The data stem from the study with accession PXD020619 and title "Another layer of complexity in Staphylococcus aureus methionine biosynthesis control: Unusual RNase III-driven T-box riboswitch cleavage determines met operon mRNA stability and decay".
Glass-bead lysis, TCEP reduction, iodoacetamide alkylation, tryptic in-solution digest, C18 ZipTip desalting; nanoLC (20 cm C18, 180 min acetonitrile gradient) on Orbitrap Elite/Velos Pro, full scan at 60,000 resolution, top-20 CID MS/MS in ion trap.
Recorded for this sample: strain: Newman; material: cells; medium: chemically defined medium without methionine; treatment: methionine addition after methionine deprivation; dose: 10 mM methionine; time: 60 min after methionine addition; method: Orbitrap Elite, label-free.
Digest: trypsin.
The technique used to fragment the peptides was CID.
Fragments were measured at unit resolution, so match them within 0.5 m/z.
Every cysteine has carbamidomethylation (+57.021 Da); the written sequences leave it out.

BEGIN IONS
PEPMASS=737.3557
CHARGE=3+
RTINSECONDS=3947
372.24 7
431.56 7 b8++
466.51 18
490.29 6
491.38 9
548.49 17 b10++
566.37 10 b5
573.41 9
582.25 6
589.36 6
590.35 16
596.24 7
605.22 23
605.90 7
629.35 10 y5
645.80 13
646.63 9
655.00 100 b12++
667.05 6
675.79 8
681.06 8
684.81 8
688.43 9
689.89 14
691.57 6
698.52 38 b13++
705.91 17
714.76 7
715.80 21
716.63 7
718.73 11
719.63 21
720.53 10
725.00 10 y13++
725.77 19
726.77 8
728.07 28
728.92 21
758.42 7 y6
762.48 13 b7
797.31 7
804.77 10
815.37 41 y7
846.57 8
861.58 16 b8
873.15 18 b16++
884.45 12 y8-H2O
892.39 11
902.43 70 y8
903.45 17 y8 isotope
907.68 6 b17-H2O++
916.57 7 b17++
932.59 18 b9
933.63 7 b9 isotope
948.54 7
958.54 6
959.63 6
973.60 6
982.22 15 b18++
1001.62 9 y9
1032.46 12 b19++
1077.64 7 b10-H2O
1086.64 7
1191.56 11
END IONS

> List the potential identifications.
NHTNVPVVAYNVSGEYSMTK
Probability correct: 0.99
Competing matches: none found

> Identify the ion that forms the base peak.
The signal at m/z 655.00 is annotated b12++: the first 12 residues (NHTNVPVVAYNV), charge 2+.

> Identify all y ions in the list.
y5, y6, y7, y8, y9 and y13.

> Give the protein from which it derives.
Delta-aminolevulinic acid dehydratase (hemB, P0C1R9), residues 262 to 281 (shared; other genes: 4).

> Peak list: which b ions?
b5, b7, b8, b9, b10, b12, b13, b16, b17, b18 and b19.